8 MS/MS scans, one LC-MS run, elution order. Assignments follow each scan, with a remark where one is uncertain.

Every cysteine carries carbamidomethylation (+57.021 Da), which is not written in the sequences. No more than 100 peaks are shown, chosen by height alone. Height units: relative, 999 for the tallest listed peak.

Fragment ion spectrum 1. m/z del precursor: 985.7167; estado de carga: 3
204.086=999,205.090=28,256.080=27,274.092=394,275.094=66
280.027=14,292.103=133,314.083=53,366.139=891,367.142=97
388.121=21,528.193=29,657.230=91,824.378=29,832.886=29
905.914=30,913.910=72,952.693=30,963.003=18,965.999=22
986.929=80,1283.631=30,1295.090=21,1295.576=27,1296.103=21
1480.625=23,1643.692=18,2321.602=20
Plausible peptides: no reliable match

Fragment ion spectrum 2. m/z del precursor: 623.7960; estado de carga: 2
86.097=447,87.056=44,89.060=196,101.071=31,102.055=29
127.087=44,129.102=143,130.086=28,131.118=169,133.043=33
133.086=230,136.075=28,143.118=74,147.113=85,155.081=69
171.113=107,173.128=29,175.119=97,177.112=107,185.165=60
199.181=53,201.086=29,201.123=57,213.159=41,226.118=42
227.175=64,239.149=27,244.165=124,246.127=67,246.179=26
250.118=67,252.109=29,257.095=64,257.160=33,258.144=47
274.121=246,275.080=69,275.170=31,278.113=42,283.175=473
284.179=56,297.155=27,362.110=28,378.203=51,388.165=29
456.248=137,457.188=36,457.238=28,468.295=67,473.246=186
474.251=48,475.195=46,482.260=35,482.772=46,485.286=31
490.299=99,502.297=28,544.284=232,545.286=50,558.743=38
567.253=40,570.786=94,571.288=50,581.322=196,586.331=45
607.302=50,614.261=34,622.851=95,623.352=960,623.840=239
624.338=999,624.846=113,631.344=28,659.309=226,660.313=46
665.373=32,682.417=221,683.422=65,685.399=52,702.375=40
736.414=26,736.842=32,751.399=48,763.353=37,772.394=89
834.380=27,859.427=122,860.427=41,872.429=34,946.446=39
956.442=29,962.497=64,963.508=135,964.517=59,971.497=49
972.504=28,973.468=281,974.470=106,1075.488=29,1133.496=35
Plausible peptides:
1. ICNSLDAPNSR [very high]
PTMs: only the fixed ones
Chemical formula: C49H83N17O19S
Matched intensity: 27%
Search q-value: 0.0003
Protein: Netrin receptor UNC5B (UNC5B, Q8IZJ1)
Residues: 866-876
Protein's organism: Homo sapiens
Stretches of unproven order: P8-S10
Fragment matches: 86.097 imm(L/I), 87.056 imm(N), 133.043 imm(C(cam)), 175.119 y1, 246.127 a2, 274.121 b2, 362.110 CNS internal, 388.165 b3, 457.188 b4-H2O, 473.246 y4, 474.251 y4 isotope, 475.195 b4, 544.284 y5, 545.286 y5 isotope, 558.743 y10-NH3(2+), 567.253 y10(2+), 659.309 y6, 660.313 y6 isotope, 772.394 y7, 859.427 y8, 860.427 y8 isotope, 956.442 y9-NH3, 973.468 y9, 974.470 y9 isotope, 1133.496 y10

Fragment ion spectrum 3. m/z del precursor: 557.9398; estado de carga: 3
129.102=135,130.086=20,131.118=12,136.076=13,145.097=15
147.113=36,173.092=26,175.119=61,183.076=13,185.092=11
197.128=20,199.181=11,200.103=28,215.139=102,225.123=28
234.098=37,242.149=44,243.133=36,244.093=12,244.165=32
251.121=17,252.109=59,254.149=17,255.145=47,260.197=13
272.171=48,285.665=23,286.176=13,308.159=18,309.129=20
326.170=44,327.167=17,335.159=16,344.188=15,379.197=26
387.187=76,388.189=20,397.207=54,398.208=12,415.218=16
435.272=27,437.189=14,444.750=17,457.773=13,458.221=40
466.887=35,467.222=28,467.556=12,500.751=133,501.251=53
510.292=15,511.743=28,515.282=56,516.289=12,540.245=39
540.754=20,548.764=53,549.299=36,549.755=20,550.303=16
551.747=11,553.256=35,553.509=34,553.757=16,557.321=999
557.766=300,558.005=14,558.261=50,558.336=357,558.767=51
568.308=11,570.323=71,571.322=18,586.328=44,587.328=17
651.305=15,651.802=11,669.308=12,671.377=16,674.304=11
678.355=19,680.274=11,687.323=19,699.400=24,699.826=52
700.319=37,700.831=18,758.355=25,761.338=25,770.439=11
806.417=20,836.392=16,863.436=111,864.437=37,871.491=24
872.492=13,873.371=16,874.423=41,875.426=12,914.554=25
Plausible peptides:
1. RWDQTADQTPGATPK [high]
PTMs: none
Chemical formula: C71H110N22O25
Matched intensity: 10%
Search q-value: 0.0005
Protein: Splicing factor 3B subunit 1 (SF3B1, O75533)
Residues: 199-213
Protein's organism: Homo sapiens
Stretches of unproven order: R1-T5, P10-T13
Fragment matches: 129.102 y1-H2O, 130.086 y1-NH3, 147.113 y1, 244.165 y2, 285.665 y6(2+), 335.159 b5-H2O(2+), 437.189 b7(2+), 551.747 b9(2+), 570.323 y6, 571.322 y6 isotope, 669.308 b5-H2O, 671.377 y7, 687.323 b5, 758.355 b6
Apparently also in the isolation window: GGHGQQDLFR, charge 2, m/z 557.77; its peaks: 175.119 y1, 252.109 b3, 309.129 b4, 435.272 y3, 678.355 y5, 680.274 b7, 806.417 y6, 863.436 y7

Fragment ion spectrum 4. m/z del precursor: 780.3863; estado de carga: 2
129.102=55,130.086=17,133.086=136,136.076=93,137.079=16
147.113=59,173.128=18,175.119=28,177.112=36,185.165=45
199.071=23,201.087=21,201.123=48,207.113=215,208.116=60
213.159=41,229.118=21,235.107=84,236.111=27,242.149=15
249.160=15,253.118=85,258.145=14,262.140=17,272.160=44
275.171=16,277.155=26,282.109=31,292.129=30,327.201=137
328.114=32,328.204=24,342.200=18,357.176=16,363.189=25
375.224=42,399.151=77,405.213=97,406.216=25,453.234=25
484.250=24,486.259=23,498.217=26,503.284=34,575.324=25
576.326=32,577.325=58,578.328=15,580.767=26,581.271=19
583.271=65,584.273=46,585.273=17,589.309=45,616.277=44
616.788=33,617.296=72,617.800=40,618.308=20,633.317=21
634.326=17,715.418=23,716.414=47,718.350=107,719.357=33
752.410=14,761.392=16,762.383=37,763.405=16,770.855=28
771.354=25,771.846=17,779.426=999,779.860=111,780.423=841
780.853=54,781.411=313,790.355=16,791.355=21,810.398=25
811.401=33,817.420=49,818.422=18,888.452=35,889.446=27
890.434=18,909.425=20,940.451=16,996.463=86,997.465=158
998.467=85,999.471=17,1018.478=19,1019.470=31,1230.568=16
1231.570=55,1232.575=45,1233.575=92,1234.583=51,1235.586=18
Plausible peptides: not identified

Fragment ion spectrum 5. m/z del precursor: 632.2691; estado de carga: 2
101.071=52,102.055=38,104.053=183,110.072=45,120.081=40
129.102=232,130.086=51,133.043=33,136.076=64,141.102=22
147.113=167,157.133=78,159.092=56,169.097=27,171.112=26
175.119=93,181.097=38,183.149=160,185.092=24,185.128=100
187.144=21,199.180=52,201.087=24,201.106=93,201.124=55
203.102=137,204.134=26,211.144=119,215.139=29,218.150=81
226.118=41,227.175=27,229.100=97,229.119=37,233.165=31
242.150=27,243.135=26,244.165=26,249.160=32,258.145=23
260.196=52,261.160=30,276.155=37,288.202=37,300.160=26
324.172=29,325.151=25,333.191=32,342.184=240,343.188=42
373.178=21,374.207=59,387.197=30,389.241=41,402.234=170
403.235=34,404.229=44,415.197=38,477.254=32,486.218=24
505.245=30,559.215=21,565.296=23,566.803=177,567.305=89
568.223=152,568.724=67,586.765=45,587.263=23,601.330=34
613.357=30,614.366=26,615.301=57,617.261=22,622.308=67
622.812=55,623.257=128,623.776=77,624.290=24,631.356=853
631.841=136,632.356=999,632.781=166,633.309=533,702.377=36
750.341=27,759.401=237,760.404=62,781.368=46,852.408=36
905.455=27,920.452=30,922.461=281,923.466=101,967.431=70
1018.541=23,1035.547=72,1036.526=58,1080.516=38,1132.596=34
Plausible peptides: no peptide assigned
Several fragments fit a peptide of similar m/z: MPIYGTAQPSAK, charge 2, m/z 632.32; its peaks: 147.113 y1, 218.150 y2, 229.100 b2, 342.184 b3, 402.234 y4, 505.245 b4, 601.330 y6, 702.377 y7, 759.401 y8, 922.461 y9, 1035.547 y10, 1132.596 y11

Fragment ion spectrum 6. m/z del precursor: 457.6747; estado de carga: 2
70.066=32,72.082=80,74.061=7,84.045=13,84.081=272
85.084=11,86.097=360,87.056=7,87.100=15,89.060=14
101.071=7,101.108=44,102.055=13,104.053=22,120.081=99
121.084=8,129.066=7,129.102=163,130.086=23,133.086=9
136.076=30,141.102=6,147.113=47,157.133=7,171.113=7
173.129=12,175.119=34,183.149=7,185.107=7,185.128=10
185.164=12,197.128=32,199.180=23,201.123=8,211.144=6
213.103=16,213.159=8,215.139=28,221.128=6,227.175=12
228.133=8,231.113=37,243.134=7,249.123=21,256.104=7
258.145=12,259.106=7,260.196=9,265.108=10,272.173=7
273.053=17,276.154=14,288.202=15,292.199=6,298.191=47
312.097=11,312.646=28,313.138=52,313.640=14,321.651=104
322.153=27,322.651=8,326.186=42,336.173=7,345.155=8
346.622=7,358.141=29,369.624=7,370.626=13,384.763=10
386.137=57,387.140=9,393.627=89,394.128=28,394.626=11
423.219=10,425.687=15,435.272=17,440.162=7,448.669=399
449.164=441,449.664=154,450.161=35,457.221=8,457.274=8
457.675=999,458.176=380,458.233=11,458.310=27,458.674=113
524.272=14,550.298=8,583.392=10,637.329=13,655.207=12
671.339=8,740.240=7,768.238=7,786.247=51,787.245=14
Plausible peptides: unassigned

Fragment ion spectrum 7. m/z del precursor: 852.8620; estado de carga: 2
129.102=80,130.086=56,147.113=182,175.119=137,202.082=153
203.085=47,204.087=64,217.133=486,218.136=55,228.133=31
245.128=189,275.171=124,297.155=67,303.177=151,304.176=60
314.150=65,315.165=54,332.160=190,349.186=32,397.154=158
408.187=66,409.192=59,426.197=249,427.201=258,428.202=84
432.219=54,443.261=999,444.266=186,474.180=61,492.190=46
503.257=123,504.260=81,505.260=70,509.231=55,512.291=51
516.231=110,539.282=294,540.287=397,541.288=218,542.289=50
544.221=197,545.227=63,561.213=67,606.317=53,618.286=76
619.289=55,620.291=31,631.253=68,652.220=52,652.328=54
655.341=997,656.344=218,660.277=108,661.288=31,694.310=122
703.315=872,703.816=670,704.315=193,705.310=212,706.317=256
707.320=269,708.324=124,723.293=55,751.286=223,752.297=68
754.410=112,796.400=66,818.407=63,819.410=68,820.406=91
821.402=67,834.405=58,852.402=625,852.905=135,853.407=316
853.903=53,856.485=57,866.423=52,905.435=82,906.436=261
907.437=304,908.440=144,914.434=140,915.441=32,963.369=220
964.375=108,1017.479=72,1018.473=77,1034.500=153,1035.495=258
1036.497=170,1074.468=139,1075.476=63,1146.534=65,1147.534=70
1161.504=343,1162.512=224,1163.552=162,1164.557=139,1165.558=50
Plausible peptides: unidentified

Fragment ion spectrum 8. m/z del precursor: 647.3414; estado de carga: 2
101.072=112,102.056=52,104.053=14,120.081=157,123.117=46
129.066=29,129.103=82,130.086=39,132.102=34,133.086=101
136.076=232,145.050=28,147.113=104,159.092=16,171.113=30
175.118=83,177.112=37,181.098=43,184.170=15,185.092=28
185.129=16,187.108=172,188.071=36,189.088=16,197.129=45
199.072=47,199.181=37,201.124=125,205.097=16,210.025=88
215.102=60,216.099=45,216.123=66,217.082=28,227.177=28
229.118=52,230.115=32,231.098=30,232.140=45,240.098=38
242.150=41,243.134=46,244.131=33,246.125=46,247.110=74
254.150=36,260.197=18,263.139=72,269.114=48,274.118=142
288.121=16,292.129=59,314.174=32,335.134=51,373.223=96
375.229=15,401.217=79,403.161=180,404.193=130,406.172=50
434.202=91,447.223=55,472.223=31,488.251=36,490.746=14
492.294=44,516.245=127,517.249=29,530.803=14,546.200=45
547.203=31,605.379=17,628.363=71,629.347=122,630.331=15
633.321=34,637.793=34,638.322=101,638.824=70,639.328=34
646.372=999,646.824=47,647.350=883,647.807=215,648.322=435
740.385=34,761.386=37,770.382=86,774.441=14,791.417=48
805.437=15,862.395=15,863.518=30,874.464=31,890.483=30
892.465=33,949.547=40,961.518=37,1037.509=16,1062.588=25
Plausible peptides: unassigned

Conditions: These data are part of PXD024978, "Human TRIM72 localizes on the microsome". Source species: Homo sapiens. Sample details: strain: HEK293T; material: TRIM72-bound microvesicle fraction (size exclusion chromatography); genotype: overexpression of 2xStrep-tagged human TRIM72; time: 48 h after transfection; extract: streptactin affinity purification and size exclusion fraction, FASP digest. Cleavage enzyme: trypsin. Precursors were fragmented using HCD; instrument: Q Exactive.